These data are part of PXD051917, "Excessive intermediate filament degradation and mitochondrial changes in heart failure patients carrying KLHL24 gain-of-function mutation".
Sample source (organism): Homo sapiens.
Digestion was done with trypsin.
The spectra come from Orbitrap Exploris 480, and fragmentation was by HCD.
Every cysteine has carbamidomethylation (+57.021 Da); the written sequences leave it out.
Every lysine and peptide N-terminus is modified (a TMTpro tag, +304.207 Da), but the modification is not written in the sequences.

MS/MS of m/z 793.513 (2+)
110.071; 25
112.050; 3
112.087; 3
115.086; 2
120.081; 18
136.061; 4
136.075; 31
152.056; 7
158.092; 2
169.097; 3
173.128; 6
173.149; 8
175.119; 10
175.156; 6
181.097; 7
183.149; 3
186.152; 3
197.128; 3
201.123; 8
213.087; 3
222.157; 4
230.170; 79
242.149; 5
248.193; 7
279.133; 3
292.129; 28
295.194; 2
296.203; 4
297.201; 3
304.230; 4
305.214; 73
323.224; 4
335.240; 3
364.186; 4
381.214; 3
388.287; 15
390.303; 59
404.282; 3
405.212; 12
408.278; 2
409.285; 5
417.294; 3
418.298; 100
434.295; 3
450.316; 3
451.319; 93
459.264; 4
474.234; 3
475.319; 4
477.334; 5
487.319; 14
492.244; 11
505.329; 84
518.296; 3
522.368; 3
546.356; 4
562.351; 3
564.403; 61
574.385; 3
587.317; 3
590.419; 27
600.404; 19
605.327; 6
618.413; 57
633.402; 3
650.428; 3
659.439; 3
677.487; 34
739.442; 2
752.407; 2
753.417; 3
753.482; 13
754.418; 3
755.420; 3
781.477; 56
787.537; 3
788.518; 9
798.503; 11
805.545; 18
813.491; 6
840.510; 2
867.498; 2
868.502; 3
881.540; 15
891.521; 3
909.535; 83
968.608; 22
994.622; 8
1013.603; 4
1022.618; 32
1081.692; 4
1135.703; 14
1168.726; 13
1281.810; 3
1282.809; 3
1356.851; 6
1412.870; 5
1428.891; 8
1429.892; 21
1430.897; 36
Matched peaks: imm. Y at 136.075 | int. SI-CO at 173.128 | int. SI at 201.123 | int. QI at 242.149 | int. YQ at 292.129 | whole tag at 305.214 | int. SIY at 364.186 | a1 at 390.303 | int. IYQ at 405.212 | b1 at 418.298 | y1-NH3 at 434.295 | y1 at 451.319 | a2 at 477.334 | b2-H2O at 487.319 | int. SIYQ at 492.244 | b2 at 505.329 | int. IYQI at 518.296 | y2 at 564.403 | a3 at 590.419 | b3-H2O at 600.404 | b3 at 618.413 | y3 at 677.487 | a4 at 753.482 | b4 at 781.477 | y4-H2O at 787.537 | y4-NH3 at 788.518 | y4 at 805.545 | a5 at 881.540 | b5-H2O at 891.521 | b5 at 909.535 | y5 at 968.608 | a6 at 994.622 | b6 at 1022.618 | y6 at 1081.692 | b7 at 1135.703 | y7 at 1168.726
Candidates, best first: {"ISIYQIIK": "near certain, 99%"}
Elemental formula: C63[13C]14H130N12[15N]4O18 | Calculated mass: 1585.0100 Da | Cleavages seen: 7 of 7 | Source protein: Bone morphogenetic protein 5 (BMP5, P22003) | Location: 216-223 | Taxon: Homo sapiens | Neutral mass: 1585.011 Da